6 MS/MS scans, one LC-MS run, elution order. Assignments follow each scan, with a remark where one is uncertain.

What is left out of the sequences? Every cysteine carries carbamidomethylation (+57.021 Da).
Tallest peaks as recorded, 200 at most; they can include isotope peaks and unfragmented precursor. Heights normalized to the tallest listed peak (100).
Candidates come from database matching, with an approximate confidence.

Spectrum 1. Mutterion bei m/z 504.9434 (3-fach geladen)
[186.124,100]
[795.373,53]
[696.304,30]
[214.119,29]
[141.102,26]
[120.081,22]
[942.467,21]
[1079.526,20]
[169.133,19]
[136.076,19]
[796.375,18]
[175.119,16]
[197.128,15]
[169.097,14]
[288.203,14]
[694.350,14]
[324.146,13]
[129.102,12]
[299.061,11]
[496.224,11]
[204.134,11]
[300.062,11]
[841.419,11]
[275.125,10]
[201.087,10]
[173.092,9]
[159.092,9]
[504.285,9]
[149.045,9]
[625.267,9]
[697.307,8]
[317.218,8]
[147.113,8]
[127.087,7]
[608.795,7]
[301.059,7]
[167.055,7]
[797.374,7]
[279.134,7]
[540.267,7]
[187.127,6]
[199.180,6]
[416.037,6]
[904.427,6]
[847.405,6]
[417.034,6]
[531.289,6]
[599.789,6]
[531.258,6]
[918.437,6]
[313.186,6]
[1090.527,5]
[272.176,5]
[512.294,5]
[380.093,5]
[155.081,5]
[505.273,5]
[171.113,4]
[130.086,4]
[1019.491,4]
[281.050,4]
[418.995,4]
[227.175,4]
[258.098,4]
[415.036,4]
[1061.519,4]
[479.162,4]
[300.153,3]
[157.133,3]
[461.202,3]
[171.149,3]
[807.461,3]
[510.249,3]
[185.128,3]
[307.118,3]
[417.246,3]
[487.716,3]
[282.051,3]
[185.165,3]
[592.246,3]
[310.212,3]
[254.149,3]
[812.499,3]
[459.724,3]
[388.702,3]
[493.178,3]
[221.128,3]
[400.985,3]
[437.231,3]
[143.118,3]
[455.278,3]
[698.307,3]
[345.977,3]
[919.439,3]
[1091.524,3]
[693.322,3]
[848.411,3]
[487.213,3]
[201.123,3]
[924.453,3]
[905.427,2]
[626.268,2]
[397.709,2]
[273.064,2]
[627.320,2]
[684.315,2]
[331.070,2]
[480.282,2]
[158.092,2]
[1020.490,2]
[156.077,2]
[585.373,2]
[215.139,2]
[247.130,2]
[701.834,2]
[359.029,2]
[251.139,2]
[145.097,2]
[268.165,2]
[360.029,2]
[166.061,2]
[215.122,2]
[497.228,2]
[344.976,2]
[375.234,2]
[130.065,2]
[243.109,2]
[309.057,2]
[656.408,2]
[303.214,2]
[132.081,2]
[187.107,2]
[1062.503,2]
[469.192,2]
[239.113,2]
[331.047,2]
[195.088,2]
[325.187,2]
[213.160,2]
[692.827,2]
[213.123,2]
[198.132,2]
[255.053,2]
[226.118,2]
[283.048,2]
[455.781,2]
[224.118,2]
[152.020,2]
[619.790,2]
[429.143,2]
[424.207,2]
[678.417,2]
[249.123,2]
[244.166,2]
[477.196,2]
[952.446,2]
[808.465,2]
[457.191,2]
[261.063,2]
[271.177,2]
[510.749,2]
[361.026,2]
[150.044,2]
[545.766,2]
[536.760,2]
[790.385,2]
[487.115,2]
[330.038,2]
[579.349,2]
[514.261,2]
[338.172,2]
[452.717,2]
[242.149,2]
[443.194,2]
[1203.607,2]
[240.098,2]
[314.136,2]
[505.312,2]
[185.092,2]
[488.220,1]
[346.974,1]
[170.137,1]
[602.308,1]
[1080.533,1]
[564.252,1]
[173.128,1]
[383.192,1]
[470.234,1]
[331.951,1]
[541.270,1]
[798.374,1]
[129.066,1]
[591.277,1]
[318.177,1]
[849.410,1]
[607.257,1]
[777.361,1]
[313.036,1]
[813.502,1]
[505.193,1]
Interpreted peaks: 175.119 = y1; 375.234 = y3; 512.294 = y4; 627.320 = y5; 790.385 = y6; 847.405 = y7; 424.207 = y7++; 918.437 = y8; 459.724 = y8++; 1019.491 = y9; 510.249 = y9++; 1090.527 = y10; 545.766 = y10++; 1203.607 = y11; 602.308 = y11++; 197.128 = b2; 310.212 = b3; 158.092 = y1-NH3; 536.760 = y10-H2O++; 169.133 = a2; 136.076 = Y immonium; 170.137 = a2 isotope; 198.132 = b2 isotope; 510.749 = y9++ isotope; 848.411 = y7 isotope; 849.410 = y7 2nd isotope; 919.439 = y8 isotope; 1020.490 = y9 isotope; 1091.524 = y10 isotope
Proposed peptide: PVILATAGYDHTVR (strong)
Bonds covered: 11 of 13; Cleavage: one end was not made by the enzyme

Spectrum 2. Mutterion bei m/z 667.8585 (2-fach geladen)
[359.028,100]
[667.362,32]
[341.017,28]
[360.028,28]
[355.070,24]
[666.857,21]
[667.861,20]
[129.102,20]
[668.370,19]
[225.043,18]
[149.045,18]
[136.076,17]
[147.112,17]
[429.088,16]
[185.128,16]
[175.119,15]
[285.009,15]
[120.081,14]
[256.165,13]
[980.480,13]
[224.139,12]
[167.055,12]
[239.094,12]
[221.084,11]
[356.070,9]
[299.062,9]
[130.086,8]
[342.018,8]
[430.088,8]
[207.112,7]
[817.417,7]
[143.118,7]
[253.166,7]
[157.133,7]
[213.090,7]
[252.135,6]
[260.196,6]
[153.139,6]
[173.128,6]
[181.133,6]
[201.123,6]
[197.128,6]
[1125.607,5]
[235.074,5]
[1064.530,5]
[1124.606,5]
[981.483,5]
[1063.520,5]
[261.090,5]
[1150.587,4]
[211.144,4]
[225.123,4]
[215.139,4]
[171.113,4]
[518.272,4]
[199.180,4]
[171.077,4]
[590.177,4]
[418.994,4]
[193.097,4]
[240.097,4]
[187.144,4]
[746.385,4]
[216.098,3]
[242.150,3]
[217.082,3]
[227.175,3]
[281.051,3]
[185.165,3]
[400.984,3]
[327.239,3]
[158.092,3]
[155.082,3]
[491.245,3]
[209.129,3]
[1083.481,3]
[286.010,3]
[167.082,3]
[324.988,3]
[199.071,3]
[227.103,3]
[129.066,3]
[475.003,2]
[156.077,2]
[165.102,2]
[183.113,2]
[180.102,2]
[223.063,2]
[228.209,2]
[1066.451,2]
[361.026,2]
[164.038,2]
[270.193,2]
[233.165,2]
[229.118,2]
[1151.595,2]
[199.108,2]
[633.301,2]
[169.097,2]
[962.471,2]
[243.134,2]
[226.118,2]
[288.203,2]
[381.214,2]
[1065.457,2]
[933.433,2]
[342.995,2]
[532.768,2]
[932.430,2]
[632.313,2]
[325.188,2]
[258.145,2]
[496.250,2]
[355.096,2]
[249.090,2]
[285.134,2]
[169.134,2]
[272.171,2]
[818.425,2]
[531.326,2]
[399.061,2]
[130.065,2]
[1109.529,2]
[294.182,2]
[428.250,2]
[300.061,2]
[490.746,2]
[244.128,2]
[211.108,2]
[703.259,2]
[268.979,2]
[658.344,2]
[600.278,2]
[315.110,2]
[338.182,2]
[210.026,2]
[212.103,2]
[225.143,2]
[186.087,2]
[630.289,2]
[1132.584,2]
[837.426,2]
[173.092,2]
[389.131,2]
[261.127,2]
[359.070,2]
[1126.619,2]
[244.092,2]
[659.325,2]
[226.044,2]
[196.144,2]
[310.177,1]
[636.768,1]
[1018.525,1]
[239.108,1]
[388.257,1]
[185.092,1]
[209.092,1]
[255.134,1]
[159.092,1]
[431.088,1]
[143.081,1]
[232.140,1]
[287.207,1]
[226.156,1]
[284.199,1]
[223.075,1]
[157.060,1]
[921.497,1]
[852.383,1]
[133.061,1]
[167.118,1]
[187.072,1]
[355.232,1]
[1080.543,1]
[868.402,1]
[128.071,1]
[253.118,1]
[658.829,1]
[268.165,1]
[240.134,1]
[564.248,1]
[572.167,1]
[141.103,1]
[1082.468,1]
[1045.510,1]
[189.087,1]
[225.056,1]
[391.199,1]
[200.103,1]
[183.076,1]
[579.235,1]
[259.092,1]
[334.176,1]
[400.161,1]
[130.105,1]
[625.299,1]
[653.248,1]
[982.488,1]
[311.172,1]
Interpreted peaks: 147.112 = y1; 381.214 = y3; 518.272 = y4; 633.301 = y5; 746.385 = y6; 817.417 = y7; 980.480 = y8; 490.746 = y8++; 1150.587 = y10; 185.128 = b2; 256.165 = b3; 355.232 = b4; 129.102 = y1-H2O; 130.086 = y1-NH3; 962.471 = y8-H2O; 1132.584 = y10-H2O; 167.118 = b2-H2O; 157.133 = a2; 327.239 = a4; 667.861 = prec++; 120.081 = F immonium; 136.076 = Y immonium; 130.105 = y1-H2O isotope; 818.425 = y7 isotope; 981.483 = y8 isotope; 982.488 = y8 2nd isotope; 1151.595 = y10 isotope
Proposed peptide: LAAVYALDHFSK (very strong)
Bonds covered: 9 of 11; Cleavage: one end was not made by the enzyme

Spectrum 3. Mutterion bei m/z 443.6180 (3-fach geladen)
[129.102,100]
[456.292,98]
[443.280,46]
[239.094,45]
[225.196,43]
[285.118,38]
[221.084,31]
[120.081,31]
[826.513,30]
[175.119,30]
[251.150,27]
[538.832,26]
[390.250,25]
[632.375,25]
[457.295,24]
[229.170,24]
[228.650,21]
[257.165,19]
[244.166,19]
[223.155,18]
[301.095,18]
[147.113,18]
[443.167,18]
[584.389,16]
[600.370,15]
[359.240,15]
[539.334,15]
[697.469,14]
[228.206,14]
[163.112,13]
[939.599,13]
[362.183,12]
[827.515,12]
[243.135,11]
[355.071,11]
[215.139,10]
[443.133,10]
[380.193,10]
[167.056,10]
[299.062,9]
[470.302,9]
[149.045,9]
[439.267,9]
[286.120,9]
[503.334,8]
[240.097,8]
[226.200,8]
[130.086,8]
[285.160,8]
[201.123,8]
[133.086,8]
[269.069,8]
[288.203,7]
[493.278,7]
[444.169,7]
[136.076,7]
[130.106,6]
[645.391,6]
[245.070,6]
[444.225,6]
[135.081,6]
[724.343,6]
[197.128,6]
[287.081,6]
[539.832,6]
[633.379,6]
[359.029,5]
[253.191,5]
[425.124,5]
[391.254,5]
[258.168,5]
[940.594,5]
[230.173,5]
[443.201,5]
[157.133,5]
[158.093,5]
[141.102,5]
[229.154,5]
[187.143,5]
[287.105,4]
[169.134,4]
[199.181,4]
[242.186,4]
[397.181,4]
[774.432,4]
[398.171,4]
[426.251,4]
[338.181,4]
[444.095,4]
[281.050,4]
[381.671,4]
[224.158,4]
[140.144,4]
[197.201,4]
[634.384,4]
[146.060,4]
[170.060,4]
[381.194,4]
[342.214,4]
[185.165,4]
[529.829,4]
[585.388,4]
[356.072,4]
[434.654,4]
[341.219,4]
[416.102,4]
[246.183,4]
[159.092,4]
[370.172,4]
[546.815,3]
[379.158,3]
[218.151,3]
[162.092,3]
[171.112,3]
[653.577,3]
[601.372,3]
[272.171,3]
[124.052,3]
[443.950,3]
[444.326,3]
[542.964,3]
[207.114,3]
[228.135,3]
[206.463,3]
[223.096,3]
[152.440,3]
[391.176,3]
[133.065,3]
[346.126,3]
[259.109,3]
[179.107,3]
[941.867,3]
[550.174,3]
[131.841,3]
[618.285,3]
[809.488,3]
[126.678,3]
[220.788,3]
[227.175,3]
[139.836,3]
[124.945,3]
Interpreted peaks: 175.119 = y1; 288.203 = y2; 359.240 = y3; 456.292 = y4; 228.650 = y4++; 584.389 = y5; 697.469 = y6; 826.513 = y7; 939.599 = y8; 470.302 = y8++; 538.832 = y9++; 253.191 = b2; 390.250 = b3; 503.334 = b4; 632.375 = b5; 158.093 = y1-NH3; 342.214 = y3-NH3; 439.267 = y4-NH3; 809.488 = y7-NH3; 529.829 = y9-H2O++; 225.196 = a2; 362.183 = internal-HLE-H2O; 380.193 = internal-HLE; 493.278 = internal-IHLE; 226.200 = a2 isotope; 229.154 = y4++ isotope; 381.194 = internal-HLE isotope; 391.254 = b3 isotope; 457.295 = y4 isotope; 539.334 = y9++ isotope; 539.832 = y9++ 2nd isotope; 585.388 = y5 isotope; 633.379 = b5 isotope; 634.384 = b5 2nd isotope; 827.515 = y7 isotope
Proposed peptide: (+26.02)-LIHLEIKPAIR (strong)
Bonds covered: 9 of 10

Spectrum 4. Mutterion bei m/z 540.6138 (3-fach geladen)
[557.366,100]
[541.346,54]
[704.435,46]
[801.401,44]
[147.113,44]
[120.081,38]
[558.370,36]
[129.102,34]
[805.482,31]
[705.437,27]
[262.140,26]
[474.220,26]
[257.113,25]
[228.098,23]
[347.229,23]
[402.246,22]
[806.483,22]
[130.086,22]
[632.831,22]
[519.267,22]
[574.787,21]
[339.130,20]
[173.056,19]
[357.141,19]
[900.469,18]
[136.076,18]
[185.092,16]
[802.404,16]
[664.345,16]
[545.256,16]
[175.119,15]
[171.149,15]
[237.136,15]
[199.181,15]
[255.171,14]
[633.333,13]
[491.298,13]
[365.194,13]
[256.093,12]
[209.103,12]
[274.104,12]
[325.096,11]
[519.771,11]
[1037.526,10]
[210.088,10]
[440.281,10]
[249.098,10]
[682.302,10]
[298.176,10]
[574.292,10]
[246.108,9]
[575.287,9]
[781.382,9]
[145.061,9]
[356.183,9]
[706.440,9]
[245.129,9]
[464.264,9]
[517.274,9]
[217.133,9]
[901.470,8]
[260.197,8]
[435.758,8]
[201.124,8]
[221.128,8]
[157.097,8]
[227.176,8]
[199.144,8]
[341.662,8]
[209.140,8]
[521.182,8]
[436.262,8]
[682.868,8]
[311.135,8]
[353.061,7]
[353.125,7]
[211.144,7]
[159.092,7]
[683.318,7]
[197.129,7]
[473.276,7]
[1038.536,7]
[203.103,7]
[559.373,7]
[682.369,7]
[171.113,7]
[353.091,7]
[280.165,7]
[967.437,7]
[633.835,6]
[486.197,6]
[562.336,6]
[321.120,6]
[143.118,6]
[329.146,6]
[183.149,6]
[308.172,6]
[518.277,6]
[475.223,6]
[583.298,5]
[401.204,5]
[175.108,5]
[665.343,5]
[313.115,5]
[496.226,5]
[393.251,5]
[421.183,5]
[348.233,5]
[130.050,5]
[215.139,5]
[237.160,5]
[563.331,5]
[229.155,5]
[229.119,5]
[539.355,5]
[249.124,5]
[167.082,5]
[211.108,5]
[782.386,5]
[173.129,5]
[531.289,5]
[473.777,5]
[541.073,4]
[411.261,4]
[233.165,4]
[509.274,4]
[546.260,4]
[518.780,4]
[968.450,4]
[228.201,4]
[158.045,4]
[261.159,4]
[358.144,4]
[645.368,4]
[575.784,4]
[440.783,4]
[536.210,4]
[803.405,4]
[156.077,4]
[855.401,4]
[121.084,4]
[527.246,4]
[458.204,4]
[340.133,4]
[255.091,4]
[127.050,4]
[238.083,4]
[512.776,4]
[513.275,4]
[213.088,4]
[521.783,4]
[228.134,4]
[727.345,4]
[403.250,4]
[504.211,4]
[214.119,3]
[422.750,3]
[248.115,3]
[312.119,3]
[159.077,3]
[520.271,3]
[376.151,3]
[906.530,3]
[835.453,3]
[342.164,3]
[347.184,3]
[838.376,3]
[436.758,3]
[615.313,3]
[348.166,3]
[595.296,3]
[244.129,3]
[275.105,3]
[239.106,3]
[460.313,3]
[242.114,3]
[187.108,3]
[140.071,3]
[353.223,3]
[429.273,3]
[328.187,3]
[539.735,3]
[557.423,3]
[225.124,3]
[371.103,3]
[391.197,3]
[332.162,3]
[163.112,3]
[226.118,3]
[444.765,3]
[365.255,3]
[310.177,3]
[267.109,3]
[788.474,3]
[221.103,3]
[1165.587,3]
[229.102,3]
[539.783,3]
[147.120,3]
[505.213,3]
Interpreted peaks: 175.119 = y1; 402.246 = y4; 517.274 = y5; 664.345 = y6; 801.401 = y7; 401.204 = y7++; 900.469 = y8; 1037.526 = y9; 519.267 = y9++; 1165.587 = y10; 632.831 = y11++; 682.369 = y12++; 158.045 = b1; 257.113 = b2; 356.183 = b3; 574.292 = y10-H2O++; 574.787 = y10-NH3++; 239.106 = b2-H2O; 130.050 = a1; 229.119 = a2; 328.187 = a3; 228.134 = internal-GLG; 365.194 = internal-VQH; 464.264 = internal-VVQH; 120.081 = F immonium; 121.084 = F immonium isotope; 403.250 = y4 isotope; 518.277 = y5 isotope; 519.771 = y9++ isotope; 520.271 = y9++ 2nd isotope; 575.287 = y10-NH3++ isotope; 575.784 = y10-NH3++ 2nd isotope; 633.333 = y11++ isotope; 633.835 = y11++ 2nd isotope; 665.343 = y6 isotope; 682.868 = y12++ isotope; 802.404 = y7 isotope; 803.405 = y7 2nd isotope; 901.470 = y8 isotope; 1038.536 = y9 isotope
Proposed peptide: (+42.01)-DVVVQHVHFDGLGR (moderate)

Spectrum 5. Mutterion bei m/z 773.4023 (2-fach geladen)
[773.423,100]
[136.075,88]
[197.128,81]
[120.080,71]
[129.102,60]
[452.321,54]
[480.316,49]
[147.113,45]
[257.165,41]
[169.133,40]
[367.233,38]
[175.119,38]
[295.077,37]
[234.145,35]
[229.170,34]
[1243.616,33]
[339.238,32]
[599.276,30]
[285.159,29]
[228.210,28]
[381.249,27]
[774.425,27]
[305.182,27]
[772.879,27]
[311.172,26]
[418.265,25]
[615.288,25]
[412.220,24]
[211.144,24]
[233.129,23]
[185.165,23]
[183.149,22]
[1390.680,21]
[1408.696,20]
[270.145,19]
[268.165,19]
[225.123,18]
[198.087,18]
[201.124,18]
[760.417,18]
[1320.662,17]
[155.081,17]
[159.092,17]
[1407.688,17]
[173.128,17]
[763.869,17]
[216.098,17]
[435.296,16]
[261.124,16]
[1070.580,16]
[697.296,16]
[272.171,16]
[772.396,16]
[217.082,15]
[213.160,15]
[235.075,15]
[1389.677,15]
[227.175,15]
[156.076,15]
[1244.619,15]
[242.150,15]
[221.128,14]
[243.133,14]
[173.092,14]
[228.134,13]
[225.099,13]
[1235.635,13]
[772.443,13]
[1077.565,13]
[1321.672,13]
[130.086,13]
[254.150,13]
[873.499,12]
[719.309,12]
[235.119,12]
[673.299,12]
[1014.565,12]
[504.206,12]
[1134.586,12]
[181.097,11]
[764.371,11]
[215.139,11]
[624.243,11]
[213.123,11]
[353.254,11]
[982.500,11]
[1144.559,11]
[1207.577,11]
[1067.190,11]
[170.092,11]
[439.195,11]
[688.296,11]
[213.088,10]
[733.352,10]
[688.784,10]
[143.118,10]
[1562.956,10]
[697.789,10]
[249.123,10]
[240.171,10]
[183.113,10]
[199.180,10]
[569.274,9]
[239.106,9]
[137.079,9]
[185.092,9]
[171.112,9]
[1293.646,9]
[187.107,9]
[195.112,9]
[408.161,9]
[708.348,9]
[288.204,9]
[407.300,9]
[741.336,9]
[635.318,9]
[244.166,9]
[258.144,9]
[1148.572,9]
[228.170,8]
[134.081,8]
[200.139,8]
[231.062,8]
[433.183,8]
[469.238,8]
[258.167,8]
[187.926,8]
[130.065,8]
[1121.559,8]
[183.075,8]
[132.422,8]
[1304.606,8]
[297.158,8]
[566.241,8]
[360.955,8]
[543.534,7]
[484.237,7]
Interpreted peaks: 147.113 = y1; 234.145 = y2; 305.182 = y3; 418.265 = y4; 760.417 = y7; 873.499 = y8; 1077.565 = y10; 1134.586 = y11; 1235.635 = y12; 197.128 = b2; 311.172 = b3; 412.220 = b4; 469.238 = b5; 673.299 = b7; 129.102 = y1-H2O; 130.086 = y1-NH3; 1070.580 = y11-CH4SO; 1389.677 = y14-NH3; 169.133 = a2; 1390.680 = y14-NH3 isotope
Proposed peptide: (+26.02)-IGNTGGM(+15.99)LDNILASK (strong)
Bonds covered: 10 of 14

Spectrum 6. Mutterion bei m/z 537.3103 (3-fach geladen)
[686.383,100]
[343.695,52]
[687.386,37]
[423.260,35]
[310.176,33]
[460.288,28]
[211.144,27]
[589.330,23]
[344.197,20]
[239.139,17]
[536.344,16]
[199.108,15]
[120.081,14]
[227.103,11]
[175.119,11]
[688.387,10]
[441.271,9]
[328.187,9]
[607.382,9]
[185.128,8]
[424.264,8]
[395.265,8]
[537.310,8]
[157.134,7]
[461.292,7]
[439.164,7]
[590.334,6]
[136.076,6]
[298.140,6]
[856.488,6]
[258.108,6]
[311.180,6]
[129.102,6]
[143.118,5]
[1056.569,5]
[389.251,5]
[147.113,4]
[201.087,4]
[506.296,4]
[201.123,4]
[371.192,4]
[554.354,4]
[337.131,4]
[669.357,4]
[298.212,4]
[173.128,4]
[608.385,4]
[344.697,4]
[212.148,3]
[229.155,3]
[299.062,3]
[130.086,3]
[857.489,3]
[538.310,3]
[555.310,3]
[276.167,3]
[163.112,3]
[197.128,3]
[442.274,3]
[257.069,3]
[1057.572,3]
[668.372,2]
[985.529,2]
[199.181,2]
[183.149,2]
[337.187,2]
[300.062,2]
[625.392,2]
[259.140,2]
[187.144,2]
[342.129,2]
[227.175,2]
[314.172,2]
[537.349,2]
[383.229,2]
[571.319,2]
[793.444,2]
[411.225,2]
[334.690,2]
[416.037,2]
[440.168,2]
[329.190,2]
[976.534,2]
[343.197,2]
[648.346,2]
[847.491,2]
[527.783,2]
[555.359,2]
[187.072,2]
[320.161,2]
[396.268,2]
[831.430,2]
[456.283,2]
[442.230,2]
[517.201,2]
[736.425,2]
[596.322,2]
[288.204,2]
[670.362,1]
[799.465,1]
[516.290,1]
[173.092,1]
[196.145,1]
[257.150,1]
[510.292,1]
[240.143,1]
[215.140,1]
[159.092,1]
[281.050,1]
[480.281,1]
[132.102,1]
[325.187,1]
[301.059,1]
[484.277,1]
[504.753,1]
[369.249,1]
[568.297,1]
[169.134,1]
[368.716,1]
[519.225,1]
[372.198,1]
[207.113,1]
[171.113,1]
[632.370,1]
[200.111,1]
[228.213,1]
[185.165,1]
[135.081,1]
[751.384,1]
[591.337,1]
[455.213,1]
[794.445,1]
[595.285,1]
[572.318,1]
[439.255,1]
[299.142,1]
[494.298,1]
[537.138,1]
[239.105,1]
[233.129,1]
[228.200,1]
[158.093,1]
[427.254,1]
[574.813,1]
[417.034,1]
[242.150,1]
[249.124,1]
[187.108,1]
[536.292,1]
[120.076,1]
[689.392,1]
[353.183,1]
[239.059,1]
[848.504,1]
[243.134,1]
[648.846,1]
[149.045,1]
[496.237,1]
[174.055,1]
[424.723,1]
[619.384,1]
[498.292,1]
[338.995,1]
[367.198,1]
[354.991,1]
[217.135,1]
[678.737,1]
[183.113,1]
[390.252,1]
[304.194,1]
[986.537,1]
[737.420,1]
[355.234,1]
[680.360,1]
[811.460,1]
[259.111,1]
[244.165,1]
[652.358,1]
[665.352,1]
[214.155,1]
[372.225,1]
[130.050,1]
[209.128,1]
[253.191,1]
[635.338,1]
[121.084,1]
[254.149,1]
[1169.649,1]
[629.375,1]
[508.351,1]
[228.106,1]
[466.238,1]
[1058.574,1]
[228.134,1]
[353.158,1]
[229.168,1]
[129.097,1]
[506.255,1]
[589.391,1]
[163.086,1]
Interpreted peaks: 175.119 = y1; 276.167 = y2; 389.251 = y3; 460.288 = y4; 589.330 = y5; 686.383 = y6; 343.695 = y6++; 799.465 = y7; 856.488 = y8; 985.529 = y9; 1056.569 = y10; 1169.649 = y11; 257.150 = b2; 328.187 = b3; 441.271 = b4; 554.354 = b5; 625.392 = b6; 811.460 = b8; 158.093 = y1-NH3; 259.140 = y2-NH3; 372.225 = y3-NH3; 442.274 = y4-H2O; 571.319 = y5-H2O; 668.372 = y6-H2O; 669.357 = y6-NH3; 334.690 = y6-H2O++; 239.139 = b2-H2O; 310.176 = b3-H2O; 423.260 = b4-H2O; 607.382 = b6-H2O; 736.425 = b7-H2O; 793.444 = b8-H2O; 229.155 = a2; 537.310 = prec+++; 143.118 = internal-GI-CO; 157.134 = internal-IA-CO; 171.113 = internal-GI; 173.092 = internal-AE-CO; 183.149 = internal-IP-CO; 185.128 = internal-IA; 187.072 = internal-EG; 187.144 = internal-LT-CO; 197.128 = internal-LT-H2O; 199.108 = internal-PE-CO; 199.181 = internal-II-CO; 201.087 = internal-AE; 211.144 = internal-IP; 215.140 = internal-LT; 227.103 = internal-PE; 227.175 = internal-II; 258.108 = internal-AEG; 298.140 = internal-PEA; 298.212 = internal-IAI; 314.172 = internal-IAE; 369.249 = internal-AIIA; 371.192 = internal-IAEG; 411.225 = internal-IPEA; 427.254 = internal-IIAE; 200.111 = internal-PE-CO isotope; 212.148 = internal-IP isotope; 228.106 = internal-PE isotope; 240.143 = b2-H2O isotope; 259.111 = internal-AEG isotope; 299.142 = internal-PEA isotope; 311.180 = b3-H2O isotope; 329.190 = b3 isotope; 344.197 = y6++ isotope; 344.697 = y6++ 2nd isotope; 372.198 = internal-IAEG isotope; 390.252 = y3 isotope; 424.264 = b4-H2O isotope; 461.292 = y4 isotope; 555.359 = b5 isotope; 572.318 = y5-H2O isotope; 590.334 = y5 isotope; 591.337 = y5 2nd isotope; 608.385 = b6-H2O isotope; 670.362 = y6-NH3 isotope; 687.386 = y6 isotope; 688.387 = y6 2nd isotope; 689.392 = y6 3rd isotope; 794.445 = b8-H2O isotope; 857.489 = y8 isotope; 986.537 = y9 isotope; 1057.572 = y10 isotope; 1058.574 = y10 2nd isotope
Proposed peptide: (+42.01)-TIAIIAEGIPEALTR (strong)
Bonds covered: 13 of 14

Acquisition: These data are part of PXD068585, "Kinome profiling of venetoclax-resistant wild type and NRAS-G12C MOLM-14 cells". Taxonomy: Homo sapiens. Experimental condition: strain: MOLM-14; material: cells; genotype: NRAS G12C; extract: multiplexed kinase inhibitor bead enrichment. The digesting enzyme was trypsin. MS/MS on Q Exactive HF, fragmentation by HCD.